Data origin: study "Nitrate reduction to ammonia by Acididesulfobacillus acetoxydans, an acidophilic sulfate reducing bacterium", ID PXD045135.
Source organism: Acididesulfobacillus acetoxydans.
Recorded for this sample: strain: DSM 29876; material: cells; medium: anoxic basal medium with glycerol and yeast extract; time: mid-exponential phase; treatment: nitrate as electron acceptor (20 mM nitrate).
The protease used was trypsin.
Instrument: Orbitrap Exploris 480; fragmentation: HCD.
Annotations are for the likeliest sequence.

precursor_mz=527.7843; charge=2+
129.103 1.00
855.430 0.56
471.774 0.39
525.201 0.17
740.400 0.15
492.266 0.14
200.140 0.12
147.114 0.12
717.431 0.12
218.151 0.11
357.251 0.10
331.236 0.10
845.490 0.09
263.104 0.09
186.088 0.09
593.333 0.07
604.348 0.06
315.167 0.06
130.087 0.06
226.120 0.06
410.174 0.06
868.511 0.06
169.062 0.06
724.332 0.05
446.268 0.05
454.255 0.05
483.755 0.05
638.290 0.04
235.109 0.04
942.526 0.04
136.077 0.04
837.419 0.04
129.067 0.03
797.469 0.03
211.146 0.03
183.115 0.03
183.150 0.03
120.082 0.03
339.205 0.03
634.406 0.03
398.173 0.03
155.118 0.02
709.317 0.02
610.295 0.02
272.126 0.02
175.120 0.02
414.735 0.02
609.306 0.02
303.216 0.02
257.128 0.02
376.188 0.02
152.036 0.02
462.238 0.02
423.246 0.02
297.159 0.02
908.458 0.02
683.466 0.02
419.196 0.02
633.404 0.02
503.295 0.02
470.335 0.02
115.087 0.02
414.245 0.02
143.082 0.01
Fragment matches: 120.082 is Imm-F, 129.103 is y1-H2O, 130.087 is y1-NH3, 147.114 is y1, 183.115 is b2-NH3, 200.140 is b2, 218.151 is y2, 297.159 is b3-H2O, 315.167 is b3, 331.236 is y3, 376.188 is int. FDI, 410.174 is int. DFF, 446.268 is y4, 462.238 is b4, 483.755 is y8-NH3²⁺, 492.266 is y8²⁺, 525.201 is int. DFFD, 593.333 is y5, 609.306 is b5, 724.332 is b6, 740.400 is y6, 837.419 is b7, 855.430 is y7, 908.458 is b8
Potential peptides:
* AKDFFDIAK 99%
Explained intensity: 62% | Bond coverage: 8 of 8 | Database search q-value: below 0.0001 | Organism: Acididesulfobacillus acetoxydans | Order taken from the database: none
Apparently also in the isolation window: GQAYYIPIK [z=2] - 186.088 is b2, 257.128 is b3, 357.251 is y3, 470.335 is y4, 633.404 is y5